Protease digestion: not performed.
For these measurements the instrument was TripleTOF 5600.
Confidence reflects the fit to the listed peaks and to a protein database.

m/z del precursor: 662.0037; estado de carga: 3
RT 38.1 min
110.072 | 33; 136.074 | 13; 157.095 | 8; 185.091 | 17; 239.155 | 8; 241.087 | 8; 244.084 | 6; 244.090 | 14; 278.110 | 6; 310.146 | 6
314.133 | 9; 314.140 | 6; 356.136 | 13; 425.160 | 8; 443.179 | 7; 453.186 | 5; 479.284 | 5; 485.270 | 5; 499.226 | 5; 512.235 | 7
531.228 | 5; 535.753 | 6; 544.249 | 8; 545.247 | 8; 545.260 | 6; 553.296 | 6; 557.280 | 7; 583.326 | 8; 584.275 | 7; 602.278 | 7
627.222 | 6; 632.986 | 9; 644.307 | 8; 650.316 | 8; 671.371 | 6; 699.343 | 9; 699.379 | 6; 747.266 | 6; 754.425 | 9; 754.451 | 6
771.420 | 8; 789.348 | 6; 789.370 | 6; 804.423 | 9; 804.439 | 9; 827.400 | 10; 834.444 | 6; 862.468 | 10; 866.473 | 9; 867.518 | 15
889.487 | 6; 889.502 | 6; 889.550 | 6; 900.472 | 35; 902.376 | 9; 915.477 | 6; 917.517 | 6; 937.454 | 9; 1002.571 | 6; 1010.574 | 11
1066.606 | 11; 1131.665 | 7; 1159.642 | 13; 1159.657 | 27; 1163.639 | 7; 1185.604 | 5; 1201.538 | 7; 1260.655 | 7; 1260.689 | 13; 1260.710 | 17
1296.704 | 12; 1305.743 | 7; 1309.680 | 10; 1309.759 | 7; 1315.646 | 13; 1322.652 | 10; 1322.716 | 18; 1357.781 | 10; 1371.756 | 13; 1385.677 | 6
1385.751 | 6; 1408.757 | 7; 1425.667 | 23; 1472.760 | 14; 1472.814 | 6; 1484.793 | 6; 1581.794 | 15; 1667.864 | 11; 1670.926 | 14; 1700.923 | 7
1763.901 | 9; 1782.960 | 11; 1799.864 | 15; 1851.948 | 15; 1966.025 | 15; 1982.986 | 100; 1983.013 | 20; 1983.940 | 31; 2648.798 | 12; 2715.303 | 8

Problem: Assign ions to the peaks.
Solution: 512.24 y4+; 789.35 y6+ +NY; 1315.65 y10+; 771.42 y12++ +LL; 1670.93 y13+ +E; 1799.86 y14+ +E; 900.47 y14++; 632.99 y15+++ +P; 185.09 b2+ +SP; 314.13 b3+ +E; 443.18 b4+ +E; 1309.68 b11+; 1472.76 b12+ +Y; 1851.95 b15+ +HLE; 244.09 y2-H2O+; 827.40 y13-NH3++; 425.16 b4-H2O+; 157.10 a2+; 110.07 Imm-H; 136.07 Imm-Y

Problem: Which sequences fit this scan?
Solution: SPEELLLRWANYHLEN
Assignment confidence: near certain, 99%